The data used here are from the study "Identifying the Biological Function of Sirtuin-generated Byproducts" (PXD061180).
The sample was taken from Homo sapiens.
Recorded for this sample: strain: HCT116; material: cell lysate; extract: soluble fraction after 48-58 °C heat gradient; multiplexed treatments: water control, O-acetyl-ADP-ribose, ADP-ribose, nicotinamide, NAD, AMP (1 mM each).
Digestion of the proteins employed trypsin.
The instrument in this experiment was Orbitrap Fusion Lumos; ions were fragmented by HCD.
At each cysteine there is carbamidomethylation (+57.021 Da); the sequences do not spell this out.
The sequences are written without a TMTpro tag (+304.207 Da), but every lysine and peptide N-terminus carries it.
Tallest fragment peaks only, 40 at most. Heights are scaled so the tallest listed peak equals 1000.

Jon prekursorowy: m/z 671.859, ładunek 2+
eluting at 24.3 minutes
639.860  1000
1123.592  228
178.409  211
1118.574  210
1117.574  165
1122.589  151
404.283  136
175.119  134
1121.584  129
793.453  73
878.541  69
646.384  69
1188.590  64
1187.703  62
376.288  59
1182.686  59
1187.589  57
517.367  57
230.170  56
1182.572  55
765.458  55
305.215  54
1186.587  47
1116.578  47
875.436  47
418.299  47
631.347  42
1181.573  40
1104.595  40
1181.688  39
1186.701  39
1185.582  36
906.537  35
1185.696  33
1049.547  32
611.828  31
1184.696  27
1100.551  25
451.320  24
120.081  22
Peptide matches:
1. VNQFIM(ox)DR (confidence 80%)
Measured neutral mass: 1341.703 Da
Matched peaks: 120.08 -> Imm-F, 175.12 -> y(1), 305.22 -> whole tag, 376.29 -> a(1), 404.28 -> b(1), 639.86 -> precursor-64^2, 646.38 -> b(3), 765.46 -> a(4), 793.45 -> b(4), 875.44 -> y(7)-64, 878.54 -> a(5), 906.54 -> b(5), 1104.60 -> b(7)-64